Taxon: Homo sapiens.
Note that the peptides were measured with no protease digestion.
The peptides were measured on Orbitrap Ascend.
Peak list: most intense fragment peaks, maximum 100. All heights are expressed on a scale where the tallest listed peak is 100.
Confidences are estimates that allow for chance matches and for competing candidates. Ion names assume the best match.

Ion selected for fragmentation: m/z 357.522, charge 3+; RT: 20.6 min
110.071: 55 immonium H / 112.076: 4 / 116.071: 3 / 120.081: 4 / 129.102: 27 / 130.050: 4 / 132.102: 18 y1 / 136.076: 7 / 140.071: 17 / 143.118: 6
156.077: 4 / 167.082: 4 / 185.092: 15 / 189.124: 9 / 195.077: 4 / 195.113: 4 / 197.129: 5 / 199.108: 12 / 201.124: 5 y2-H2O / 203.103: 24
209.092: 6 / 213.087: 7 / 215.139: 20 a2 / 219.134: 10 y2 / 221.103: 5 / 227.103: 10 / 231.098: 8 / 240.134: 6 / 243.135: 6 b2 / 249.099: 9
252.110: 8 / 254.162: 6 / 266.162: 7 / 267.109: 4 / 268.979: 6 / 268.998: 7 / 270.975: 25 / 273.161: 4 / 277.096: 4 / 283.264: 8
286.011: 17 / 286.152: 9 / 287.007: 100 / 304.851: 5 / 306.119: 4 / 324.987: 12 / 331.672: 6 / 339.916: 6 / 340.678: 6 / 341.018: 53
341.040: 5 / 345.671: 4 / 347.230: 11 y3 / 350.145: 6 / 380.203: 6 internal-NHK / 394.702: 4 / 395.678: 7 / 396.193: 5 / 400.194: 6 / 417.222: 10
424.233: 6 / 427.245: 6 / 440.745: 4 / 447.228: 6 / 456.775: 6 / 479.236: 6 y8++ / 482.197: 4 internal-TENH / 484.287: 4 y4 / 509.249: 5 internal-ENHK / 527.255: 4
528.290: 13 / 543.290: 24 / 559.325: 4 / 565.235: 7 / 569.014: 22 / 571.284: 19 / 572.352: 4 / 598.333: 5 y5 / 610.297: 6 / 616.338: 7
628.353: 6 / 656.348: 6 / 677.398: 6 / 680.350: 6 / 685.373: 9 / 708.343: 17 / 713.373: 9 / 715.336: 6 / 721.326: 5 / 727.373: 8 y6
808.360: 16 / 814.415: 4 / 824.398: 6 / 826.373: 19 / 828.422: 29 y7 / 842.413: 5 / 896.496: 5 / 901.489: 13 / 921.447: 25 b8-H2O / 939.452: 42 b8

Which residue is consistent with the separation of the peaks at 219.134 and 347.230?
Difference 128.096, in line with lysine (K) (residue mass 128.095).

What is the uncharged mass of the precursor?
The calculation (m/z − 1.00728) × 3 returns 1069.544 Da.

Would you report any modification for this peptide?
No modifications to list.

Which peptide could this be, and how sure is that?
LETENHKSL - 99%

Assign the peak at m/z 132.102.
The peak at m/z 132.102 is the ion y1, which here means the last residue (L), charge 1+.